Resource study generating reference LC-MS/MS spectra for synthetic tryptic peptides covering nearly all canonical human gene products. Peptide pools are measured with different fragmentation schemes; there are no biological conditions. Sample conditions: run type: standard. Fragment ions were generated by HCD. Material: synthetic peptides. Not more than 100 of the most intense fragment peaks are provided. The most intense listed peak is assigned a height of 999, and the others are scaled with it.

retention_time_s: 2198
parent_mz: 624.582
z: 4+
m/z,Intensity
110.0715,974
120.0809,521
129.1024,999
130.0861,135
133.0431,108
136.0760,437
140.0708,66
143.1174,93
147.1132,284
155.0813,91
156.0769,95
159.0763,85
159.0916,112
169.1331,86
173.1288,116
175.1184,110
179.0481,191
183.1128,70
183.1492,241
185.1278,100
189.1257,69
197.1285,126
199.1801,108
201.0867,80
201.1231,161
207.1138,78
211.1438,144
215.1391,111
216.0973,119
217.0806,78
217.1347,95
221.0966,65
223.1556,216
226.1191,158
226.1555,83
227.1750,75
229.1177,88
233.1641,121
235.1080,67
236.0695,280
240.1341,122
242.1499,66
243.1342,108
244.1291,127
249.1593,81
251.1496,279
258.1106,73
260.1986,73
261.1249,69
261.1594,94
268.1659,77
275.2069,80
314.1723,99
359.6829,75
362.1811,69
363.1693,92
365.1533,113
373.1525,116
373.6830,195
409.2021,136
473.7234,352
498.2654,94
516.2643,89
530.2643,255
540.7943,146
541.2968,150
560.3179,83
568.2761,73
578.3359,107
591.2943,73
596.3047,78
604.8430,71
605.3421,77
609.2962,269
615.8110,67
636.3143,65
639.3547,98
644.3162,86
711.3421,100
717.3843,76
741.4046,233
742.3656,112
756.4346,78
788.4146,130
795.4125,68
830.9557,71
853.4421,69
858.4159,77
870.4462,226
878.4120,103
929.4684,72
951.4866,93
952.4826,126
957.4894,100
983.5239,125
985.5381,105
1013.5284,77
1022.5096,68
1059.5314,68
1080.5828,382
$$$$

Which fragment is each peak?
147.11 y1 +K; 578.34 y4 +FQR; 741.40 y5 +Y; 870.45 y6 +E; 983.52 y7 +L; 1080.58 y8 +P; 540.79 y8 2+; 604.84 y9 2+ +K; 560.32 y13 3+; 251.15 b2 +HL; 609.30 b5 +ETQ; 373.68 b6 2+ +H; 409.20 b7 2+ +A; 473.72 b8 2+ +E; 1059.53 b9 +L; 530.26 b9 2+; 644.32 b11 2+ +ID; 129.10 y1-H2O; 130.09 y1-NH3; 830.96 y13-H2O 2+; 362.18 b3-H2O; 591.29 b5-H2O; 223.16 a2; 183.15 internal PL-CO; 199.18 internal LI-CO; 201.09 internal AE; 201.12 internal ID-CO; 211.14 internal PL; 215.14 internal LE-CO; 226.16 internal KP; 227.18 internal LI; 229.12 internal ID; 243.13 internal LE; 244.13 internal DK; 314.17 internal AEL; 110.07 Imm-H; 120.08 Imm-F; 136.08 Imm-Y; 541.30 y8 2+ isotope; 605.34 y9 2+ isotope

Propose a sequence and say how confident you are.
#1 HLETQHAELIDKPLEYFQRK - 0.99

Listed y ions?
y1, y4, y5, y6, y7, y8, y9 and y13.

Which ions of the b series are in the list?
b2, b5, b6, b7, b8, b9 and b11.

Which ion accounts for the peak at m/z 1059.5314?
m/z 1059.5314 is identified as b9, representing the first 9 residues (HLETQHAEL), charge 1+.